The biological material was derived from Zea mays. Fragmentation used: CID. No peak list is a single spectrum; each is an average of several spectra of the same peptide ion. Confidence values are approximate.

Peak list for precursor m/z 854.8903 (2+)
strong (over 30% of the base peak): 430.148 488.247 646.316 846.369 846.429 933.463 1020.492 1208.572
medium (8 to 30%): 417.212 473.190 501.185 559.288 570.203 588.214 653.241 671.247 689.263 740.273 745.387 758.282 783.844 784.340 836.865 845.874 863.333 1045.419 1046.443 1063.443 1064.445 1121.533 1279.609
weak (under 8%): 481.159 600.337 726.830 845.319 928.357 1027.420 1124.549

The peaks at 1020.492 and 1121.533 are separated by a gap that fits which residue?
Difference 101.041, in line with threonine (T) (residue mass 101.048).

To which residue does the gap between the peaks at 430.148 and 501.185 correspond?
The distance between the peaks is 71.037, which fits the residue mass of alanine (A), 71.037.

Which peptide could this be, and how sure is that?
AADGDASTSSTVSAANQR
Probability: 99%

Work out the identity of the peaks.
  417.212 y3
  488.247 y4
  559.288 y5
  646.316 y6
  745.387 y7
  846.429 y8
  933.463 y9
  1020.492 y10
  1121.533 y11
  1208.572 y12
  1279.609 y13
  783.844 y16^2+
  430.148 b5
  501.185 b6
  588.214 b7
  689.263 b8
  863.333 b10
  1063.443 b12
  570.203 b7-H2O
  671.247 b8-H2O
  758.282 b9-H2O
  845.319 b10-H2O
  1045.419 b12-H2O
  473.190 a6
  845.874 prec-H2O^2+
  846.369 prec-NH3^2+
  784.340 y16^2+ 13C
  1064.445 b12 13C

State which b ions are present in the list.
b5, b6, b7, b8, b10 and b12.

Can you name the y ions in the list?
y3, y4, y5, y6, y7, y8, y9, y10, y11, y12, y13 and y16.

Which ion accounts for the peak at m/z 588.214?
The peak at m/z 588.214 belongs to b7, i.e. the first 7 residues (AADGDAS), charge 1+.